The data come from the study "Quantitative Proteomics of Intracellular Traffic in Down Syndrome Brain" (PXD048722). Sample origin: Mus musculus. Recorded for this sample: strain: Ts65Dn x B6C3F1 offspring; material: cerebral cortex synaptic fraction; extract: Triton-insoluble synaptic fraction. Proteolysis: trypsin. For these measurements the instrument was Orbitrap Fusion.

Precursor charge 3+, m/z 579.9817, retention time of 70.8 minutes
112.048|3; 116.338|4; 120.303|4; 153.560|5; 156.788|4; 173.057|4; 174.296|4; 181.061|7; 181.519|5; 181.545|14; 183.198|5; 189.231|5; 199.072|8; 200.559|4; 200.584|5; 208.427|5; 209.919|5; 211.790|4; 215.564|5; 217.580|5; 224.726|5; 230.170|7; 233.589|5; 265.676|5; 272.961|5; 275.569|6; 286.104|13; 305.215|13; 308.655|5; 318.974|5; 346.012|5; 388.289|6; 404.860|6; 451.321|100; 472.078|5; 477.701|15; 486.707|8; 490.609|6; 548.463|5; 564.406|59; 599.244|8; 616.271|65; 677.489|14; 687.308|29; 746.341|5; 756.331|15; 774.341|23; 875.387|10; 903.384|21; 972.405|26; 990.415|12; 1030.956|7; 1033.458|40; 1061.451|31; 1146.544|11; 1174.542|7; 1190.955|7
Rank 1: RDTAGDASESALLK[+304.2071]
How sure: 99%
Matched intensity: 70% | Bonds covered: 8 of 13 | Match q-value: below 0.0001 | From protein: Sodium/potassium-transporting ATPase subunit alpha-2 (Atp1a2, Q6PIE5) | Residues: 443-456
Fragment matches:
451.321 y1
564.406 y2
677.489 y3
616.271 b6
687.308 b7
774.341 b8
903.384 b9
990.415 b10
1061.451 b11
1174.542 b12
599.244 b6-NH3
756.331 b8-H2O
972.405 b10-H2O
486.707 b10-H2O++
746.341 a8
875.387 a9
1033.458 a11
1146.544 a12
173.057 internal GD
305.215 whole tag